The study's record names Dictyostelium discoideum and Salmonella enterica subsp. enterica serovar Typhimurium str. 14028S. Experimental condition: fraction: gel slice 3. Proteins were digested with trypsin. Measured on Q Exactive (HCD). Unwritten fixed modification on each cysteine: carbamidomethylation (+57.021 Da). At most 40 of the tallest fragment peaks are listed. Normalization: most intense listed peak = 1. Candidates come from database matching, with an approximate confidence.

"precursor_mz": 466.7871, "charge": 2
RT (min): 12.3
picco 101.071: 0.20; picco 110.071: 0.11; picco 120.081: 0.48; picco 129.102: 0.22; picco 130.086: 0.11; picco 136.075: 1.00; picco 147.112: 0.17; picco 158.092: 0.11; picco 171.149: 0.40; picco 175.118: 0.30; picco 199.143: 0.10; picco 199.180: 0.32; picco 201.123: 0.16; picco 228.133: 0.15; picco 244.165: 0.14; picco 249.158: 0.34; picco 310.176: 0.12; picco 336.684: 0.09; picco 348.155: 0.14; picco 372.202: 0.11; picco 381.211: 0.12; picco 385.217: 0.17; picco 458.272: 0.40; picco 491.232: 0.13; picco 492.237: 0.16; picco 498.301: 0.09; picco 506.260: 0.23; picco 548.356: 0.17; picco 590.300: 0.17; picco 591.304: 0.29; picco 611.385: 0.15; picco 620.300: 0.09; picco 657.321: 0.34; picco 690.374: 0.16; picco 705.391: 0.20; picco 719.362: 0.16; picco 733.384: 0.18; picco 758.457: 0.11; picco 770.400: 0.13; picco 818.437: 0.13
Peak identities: 175.118 y1 | 548.356 y4 | 385.217 b3 | 498.301 b4 | 611.385 b5 | 758.457 b6 | 158.092 y1-NH3 | 458.272 precursor-NH3(2+) | 120.081 immonium F
Best candidate: RLDILFR
Assignment confidence: 95%
Mods: none
Monoisotopic mass: 931.5603 Da
Intensity explained: 24%
Protein's organism: Dictyostelium discoideum
Observed mass: 931.560 Da